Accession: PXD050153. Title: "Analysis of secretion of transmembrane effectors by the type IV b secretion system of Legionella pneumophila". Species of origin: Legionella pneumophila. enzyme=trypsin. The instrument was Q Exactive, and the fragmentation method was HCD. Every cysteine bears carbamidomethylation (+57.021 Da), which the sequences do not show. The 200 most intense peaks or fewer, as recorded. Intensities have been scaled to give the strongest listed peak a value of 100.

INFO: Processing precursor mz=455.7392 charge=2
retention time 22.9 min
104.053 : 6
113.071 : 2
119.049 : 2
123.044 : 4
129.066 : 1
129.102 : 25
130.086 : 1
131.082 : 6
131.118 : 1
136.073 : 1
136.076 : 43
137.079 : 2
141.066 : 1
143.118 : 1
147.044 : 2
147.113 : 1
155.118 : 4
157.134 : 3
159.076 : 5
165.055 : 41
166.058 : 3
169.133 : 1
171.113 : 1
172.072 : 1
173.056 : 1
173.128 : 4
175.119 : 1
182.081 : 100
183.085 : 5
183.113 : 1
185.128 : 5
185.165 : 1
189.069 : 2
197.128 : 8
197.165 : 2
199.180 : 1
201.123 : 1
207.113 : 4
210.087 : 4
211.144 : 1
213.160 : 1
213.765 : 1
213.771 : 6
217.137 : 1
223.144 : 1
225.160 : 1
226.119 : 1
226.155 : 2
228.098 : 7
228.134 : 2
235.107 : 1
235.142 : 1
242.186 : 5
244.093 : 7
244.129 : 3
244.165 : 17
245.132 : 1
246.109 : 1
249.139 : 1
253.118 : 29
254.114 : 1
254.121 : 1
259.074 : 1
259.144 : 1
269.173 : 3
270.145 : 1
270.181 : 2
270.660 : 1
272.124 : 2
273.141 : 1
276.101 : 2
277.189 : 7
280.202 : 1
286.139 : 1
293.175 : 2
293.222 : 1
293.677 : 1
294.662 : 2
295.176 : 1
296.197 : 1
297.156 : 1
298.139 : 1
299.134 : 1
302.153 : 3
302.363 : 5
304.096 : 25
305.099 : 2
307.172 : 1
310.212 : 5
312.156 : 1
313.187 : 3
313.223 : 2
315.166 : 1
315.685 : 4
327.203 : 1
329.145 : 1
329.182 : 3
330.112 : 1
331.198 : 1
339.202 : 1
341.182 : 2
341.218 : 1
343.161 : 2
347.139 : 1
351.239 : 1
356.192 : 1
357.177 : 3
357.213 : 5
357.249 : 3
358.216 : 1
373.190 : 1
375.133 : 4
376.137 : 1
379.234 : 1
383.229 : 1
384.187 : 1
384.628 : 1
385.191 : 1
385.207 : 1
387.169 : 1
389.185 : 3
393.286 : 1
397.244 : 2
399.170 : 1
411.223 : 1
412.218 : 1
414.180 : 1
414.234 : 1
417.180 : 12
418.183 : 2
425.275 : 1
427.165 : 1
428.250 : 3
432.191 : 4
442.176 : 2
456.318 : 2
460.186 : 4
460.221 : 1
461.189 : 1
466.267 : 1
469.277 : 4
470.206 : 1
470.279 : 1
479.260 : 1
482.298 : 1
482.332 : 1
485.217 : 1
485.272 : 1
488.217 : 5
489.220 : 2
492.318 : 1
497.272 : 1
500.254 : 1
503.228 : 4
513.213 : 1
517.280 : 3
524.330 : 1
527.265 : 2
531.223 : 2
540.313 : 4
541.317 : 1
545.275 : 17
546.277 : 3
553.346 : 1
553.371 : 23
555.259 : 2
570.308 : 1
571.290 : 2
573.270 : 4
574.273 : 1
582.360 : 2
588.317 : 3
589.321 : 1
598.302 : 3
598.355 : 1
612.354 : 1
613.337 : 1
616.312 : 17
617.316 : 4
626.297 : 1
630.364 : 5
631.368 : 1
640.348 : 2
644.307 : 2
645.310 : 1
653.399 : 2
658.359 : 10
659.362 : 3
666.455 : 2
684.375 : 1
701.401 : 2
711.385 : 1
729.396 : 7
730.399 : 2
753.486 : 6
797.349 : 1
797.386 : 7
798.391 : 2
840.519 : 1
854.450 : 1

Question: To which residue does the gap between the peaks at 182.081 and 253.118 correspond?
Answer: It works out to 71.037, which fits alanine (A) (residue mass 71.037).

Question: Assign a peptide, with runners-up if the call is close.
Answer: IKDGMIAY, 98%

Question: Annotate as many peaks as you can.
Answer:
ion	m/z
y1	182.081
imm Y	136.076
y2	253.118
internal DGM	304.096
b5	545.275
internal DGMI	417.180
b6	658.359
b7	729.396
y7	797.386
imm M	104.053
b3	357.213
y1 13C	183.085
a6	630.364
b2	242.186
internal KDGM	432.191
b5 13C	546.277
a5	517.280
internal GMI	302.153
b6 13C	659.362
y7 13C	798.391
a7	701.401
b5-H2O	527.265
imm Y 13C	137.079
internal DGMI 13C	418.183
b7 13C	730.399
internal DGM 13C	305.099
b6-H2O	640.348
y2 13C	254.121
internal GMIA	373.190
a6 13C	631.368
b3-H2O	339.202
b2-NH3	225.160
b7-H2O	711.385
y2-H2O	235.107
b4	414.234
b7-H2O++	356.192
b5++	273.141
b3 13C	358.216

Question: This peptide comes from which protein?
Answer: Cytochrome bd-I oxidase subunit I (cydA, A0A378K6Z5), residues 321 to 328 (shared; other genes: 5).

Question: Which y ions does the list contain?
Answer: y1, y2 and y7.

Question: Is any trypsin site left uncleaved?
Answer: The sequence shows 1: after K2.

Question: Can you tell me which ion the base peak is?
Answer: m/z: 182.081 | Ion: y1 | Description: the last residue (Y), charge 1+